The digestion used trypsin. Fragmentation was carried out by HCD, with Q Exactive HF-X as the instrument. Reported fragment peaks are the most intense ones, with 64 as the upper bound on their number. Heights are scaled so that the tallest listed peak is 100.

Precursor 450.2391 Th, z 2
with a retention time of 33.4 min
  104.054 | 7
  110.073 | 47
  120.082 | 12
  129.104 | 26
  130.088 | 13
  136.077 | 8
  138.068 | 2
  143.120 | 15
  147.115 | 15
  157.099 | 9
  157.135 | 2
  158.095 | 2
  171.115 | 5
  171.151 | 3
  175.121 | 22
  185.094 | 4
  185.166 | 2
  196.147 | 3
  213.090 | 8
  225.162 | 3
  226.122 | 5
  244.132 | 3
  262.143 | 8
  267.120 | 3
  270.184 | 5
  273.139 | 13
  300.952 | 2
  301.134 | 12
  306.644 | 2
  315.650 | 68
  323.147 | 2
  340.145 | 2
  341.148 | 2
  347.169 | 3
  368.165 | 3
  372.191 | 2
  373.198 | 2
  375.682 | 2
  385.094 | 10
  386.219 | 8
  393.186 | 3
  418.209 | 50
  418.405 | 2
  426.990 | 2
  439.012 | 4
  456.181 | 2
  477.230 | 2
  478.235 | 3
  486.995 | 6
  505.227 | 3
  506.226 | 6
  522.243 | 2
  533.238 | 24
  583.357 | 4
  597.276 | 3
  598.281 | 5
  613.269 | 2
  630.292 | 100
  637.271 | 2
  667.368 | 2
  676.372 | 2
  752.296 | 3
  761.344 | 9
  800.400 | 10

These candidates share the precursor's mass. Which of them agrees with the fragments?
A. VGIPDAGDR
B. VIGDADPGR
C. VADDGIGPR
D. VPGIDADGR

VGIPDAGDR (A).

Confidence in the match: 0.99
Fragment ions:
- 129.104: a2
- 143.120: int GI-CO
- 157.099: b2
- 158.095: y1-NH3
- 171.115: int GI
- 175.121: y1
- 185.094: int PD-CO
- 213.090: int PD
- 267.120: y5²⁺
- 270.184: b3
- 306.644: y6-H2O²⁺
- 315.650: y6²⁺
- 341.148: int PDAG
- 347.169: y3
- 372.191: y7²⁺
- 418.209: y4
- 456.181: int PDAGD
- 533.238: y5
- 613.269: y6-NH3
- 630.292: y6
- 800.400: y8